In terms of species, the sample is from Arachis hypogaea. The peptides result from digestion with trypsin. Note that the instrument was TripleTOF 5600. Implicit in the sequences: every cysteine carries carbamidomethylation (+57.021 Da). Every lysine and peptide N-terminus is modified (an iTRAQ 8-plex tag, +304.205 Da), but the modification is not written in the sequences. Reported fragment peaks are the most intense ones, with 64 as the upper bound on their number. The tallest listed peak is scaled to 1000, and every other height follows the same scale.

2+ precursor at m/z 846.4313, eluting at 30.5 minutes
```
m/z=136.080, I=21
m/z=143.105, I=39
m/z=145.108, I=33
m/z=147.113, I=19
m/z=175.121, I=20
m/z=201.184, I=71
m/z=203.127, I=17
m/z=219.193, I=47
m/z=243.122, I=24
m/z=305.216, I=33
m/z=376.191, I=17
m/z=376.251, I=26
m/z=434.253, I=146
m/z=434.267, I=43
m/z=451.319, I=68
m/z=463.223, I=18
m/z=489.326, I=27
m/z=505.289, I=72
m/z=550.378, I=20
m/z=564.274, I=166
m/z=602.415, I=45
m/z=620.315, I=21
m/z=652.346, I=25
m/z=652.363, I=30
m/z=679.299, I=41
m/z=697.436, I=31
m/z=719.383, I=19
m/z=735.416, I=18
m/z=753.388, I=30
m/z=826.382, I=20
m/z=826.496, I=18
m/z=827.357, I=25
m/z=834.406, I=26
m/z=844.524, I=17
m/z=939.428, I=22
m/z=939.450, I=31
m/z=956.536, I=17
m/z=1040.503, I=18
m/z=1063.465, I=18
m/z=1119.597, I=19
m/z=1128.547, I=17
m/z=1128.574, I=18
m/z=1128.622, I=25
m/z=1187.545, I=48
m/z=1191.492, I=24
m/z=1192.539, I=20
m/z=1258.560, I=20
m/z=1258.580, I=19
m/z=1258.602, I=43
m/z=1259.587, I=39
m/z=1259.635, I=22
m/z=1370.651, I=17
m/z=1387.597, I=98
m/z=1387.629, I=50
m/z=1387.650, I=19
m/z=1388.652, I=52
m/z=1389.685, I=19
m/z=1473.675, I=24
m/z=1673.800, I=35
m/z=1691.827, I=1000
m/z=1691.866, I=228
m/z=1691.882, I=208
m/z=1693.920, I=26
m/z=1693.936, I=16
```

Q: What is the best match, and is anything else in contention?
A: {"EAFTLFDTSGSGR": "99%"}

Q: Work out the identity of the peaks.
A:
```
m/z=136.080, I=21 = ?
m/z=143.105, I=39 = ?
m/z=145.108, I=33 = ?
m/z=147.113, I=19 = ?
m/z=175.121, I=20 = y1
m/z=201.184, I=71 = ?
m/z=203.127, I=17 = ?
m/z=219.193, I=47 = ?
m/z=243.122, I=24 = ?
m/z=305.216, I=33 = ?
m/z=376.191, I=17 = y4
m/z=376.251, I=26 = ?
m/z=434.253, I=146 = b1
m/z=434.267, I=43 = ?
m/z=451.319, I=68 = ?
m/z=463.223, I=18 = y5
m/z=489.326, I=27 = ?
m/z=505.289, I=72 = b2
m/z=550.378, I=20 = ?
m/z=564.274, I=166 = y6
m/z=602.415, I=45 = ?
m/z=620.315, I=21 = ?
m/z=652.346, I=25 = ?
m/z=652.363, I=30 = b3
m/z=679.299, I=41 = y7
m/z=697.436, I=31 = ?
m/z=719.383, I=19 = ?
m/z=735.416, I=18 = ?
m/z=753.388, I=30 = ?
m/z=826.382, I=20 = y8
m/z=826.496, I=18 = ?
m/z=827.357, I=25 = ?
m/z=834.406, I=26 = ?
m/z=844.524, I=17 = ?
m/z=939.428, I=22 = ?
m/z=939.450, I=31 = y9
m/z=956.536, I=17 = ?
m/z=1040.503, I=18 = y10
m/z=1063.465, I=18 = ?
m/z=1119.597, I=19 = ?
m/z=1128.547, I=17 = ?
m/z=1128.574, I=18 = b7
m/z=1128.622, I=25 = ?
m/z=1187.545, I=48 = ?
m/z=1191.492, I=24 = ?
m/z=1192.539, I=20 = ?
m/z=1258.560, I=20 = ?
m/z=1258.580, I=19 = ?
m/z=1258.602, I=43 = y12
m/z=1259.587, I=39 = ?
m/z=1259.635, I=22 = ?
m/z=1370.651, I=17 = ?
m/z=1387.597, I=98 = ?
m/z=1387.629, I=50 = ?
m/z=1387.650, I=19 = ?
m/z=1388.652, I=52 = ?
m/z=1389.685, I=19 = ?
m/z=1473.675, I=24 = ?
m/z=1673.800, I=35 = ?
m/z=1691.827, I=1000 = ?
m/z=1691.866, I=228 = ?
m/z=1691.882, I=208 = ?
m/z=1693.920, I=26 = ?
m/z=1693.936, I=16 = ?
```
Another precursor seems to contribute: EADVDGDGQINYEEFVK [z=3] - y1 451.32, b3 620.32, b4 719.38, y4 826.50, b5 834.41